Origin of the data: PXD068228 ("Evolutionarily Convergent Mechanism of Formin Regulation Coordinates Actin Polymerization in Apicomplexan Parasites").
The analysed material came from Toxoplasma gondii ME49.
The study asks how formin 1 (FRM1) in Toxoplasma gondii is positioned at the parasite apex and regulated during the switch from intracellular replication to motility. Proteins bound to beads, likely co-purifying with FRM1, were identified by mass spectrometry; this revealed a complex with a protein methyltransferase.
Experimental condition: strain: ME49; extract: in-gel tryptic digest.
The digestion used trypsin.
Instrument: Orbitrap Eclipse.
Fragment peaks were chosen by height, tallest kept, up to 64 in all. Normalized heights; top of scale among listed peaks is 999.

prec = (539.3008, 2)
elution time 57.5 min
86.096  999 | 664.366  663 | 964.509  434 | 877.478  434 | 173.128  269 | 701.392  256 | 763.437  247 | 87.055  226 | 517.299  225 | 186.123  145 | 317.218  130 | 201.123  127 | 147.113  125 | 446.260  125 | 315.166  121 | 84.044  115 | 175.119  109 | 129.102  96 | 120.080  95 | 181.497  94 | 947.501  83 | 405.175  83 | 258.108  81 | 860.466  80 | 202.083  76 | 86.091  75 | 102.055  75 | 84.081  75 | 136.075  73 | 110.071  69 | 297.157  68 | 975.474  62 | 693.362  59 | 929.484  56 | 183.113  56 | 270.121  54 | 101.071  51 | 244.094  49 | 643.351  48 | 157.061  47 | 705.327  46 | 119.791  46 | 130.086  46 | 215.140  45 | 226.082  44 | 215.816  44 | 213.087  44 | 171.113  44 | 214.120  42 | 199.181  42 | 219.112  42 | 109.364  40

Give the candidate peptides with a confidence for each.
LSNVFAEGIK [very high]

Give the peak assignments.
imm E-H2O 84.044, imm K-NH3 84.081, imm L/I 86.096, imm N 87.055, imm E 102.055, imm F 120.080, y(1)-H2O+ 129.102, y(1)-NH3+ 130.086, y(1)+ 147.113, int(GI) 171.113, a(2)+ 173.128, b(2)-H2O+ 183.113, int(NV-CO) 186.123, b(2)+ 201.123, int(SN) 202.083, int(NV) 214.120, int(FA) 219.112, int(AEG) 258.108, b(3)-H2O+ 297.157, b(3)+ 315.166, y(3)+ 317.218, int(FAEG) 405.175, y(4)+ 446.260, y(5)+ 517.299, y(6)+ 664.366, y(7)+ 763.437, y(8)+ 877.478, y(9)+ 964.509

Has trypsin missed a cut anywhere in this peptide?
No, none.

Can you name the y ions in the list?
y1, y3, y4, y5, y6, y7, y8 and y9.

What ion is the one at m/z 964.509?
The signal at m/z 964.509 corresponds to y(9)+, namely the last 9 residues (SNVFAEGIK), charge 1+.

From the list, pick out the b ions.
b2 and b3.